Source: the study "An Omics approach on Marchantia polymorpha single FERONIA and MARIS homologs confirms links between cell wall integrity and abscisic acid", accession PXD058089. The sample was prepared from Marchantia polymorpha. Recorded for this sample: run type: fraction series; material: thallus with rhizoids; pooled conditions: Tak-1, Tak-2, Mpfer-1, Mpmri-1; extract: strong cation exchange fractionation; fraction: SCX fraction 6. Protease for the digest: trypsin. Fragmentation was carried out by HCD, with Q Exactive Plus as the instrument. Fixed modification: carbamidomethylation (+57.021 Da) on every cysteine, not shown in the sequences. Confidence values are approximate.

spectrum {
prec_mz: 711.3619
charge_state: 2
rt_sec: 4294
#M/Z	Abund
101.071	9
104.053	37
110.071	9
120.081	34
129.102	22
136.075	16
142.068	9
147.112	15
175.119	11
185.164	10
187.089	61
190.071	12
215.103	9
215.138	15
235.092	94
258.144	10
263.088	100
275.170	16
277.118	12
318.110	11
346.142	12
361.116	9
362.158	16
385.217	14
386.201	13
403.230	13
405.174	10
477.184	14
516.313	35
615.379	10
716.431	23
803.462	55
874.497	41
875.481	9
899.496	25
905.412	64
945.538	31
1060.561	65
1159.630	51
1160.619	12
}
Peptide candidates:
1. MMVDAASTVLQQK 0.99
Modifications: none
Formula: C59H104N16O20S2
Error: +2.7 ppm
Explained intensity: 68%
Backbone bonds with an ion: 11 of 12
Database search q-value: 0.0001
Measured neutral mass: 1420.709 Da
Residues the ladder does not order: none
Peak labels:
b2 263.09
a2 235.09
y10 1060.56
y7 803.46
y11 1159.63
y8 874.50
immonium M 104.05
y4 516.31
y9 945.54
y6 716.43
y1-H2O 129.10
b3 362.16
y2 275.17
y1 147.11
y3-H2O 385.22
b4 477.18
y3-NH3 386.20
y3 403.23
int MVD 346.14
y5 615.38
y2-NH3 258.14
immonium Q 101.07
int VD 215.10